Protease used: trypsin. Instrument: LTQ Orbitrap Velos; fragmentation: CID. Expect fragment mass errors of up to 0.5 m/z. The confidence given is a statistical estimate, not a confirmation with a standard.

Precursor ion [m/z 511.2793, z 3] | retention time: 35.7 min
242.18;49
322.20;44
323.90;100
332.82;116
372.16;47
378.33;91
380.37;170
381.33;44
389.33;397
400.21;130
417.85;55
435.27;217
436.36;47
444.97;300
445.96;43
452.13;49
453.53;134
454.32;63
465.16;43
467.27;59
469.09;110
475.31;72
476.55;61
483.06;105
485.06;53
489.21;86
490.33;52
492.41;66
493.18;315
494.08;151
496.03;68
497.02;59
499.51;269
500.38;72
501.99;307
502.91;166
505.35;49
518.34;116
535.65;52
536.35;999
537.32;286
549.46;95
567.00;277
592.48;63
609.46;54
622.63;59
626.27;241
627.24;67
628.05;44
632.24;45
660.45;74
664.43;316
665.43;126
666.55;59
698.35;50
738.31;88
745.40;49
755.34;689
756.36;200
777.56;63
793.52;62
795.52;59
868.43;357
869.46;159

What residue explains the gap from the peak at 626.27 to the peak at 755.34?
A gap of 129.07 fits glutamate (E), residue mass 129.04.

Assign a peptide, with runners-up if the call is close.
NREPEEIKTIFR
ID confidence: 0.99
Competing matches: none found

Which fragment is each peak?
| m/z | ion |
|---|---|
| 536.35 | y4 |
| 755.34 | b6 |
| 389.33 | y6^2+ |
| 868.43 | b7 |
| 664.43 | y5 |
| 444.97 | y7-H2O^2+ |
| 537.32 | y4 13C |
| 567.00 | y9^2+ |
| 626.27 | b5 |
| 435.27 | y3 |
| 756.36 | b6 13C |
| 380.37 | y6-H2O^2+ |
| 869.46 | b7 13C |
| 453.53 | b11^3+ or y7^2+ |
| 400.21 | b3 |
| 665.43 | y5 13C |
| 332.82 | y5^2+ or b8^3+ |
| 518.34 | y8^2+ or y4-H2O |
| 549.46 | b9^2+ |
| 378.33 | b6^2+ or y9^3+ |
| 738.31 | b6-NH3 |
| 627.24 | b5 13C |
| 777.56 | y6 |
| 372.16 | a3 |
| 436.36 | y3 13C |
| 322.20 | y2 |

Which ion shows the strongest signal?
The peak at m/z 536.35 is assigned to y4, which represents the last 4 residues (TIFR), charge 1+.